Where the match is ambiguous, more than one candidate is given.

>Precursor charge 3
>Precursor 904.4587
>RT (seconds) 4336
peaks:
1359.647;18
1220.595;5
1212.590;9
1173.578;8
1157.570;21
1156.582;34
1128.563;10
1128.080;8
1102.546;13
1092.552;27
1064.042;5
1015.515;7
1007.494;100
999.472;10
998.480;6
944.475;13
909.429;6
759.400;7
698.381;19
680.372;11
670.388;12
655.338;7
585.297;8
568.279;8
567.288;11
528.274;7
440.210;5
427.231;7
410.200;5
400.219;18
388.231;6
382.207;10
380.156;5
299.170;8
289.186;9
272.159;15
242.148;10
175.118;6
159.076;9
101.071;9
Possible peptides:
  TGLQGAGIPVENSKGEASAGQEEINVR | almost certain, 99%
Elemental formula: C112H187N35O43
Explained intensity: 85%
Cleavages seen: 16 of 26
Measured neutral mass: 2710.354 Da
Order taken from the database: T1-G2, P9-V10, E11-K14, G15-E16, G20-Q21, E22-I24, N25-V26
Labelled peaks:
mz,ion
175.118,y1
388.231,y3
759.400,y6
944.475,y8
1015.515,y9
1102.546,y10
1173.578,y11
1359.647,y13
909.429,y17²⁺
1007.494,y19²⁺
1064.042,y20²⁺
1092.552,y21²⁺
1128.080,y22²⁺
1156.582,y23²⁺
1220.595,y24²⁺
159.076,b2
272.159,b3
400.219,b4
528.274,b6
585.297,b7
698.381,b8
998.480,y9-NH3
382.207,b4-H2O
440.210,b5-NH3
567.288,b7-H2O
568.279,b7-NH3
680.372,b8-H2O
670.388,a8
242.148,int. LQ
299.170,int. GLQ
655.338,int. PVENSK
101.071,Q immonium

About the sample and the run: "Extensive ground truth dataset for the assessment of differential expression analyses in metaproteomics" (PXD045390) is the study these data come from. The proteins underwent trypsin digestion. Precursors were fragmented using HCD; instrument: Orbitrap Exploris 480.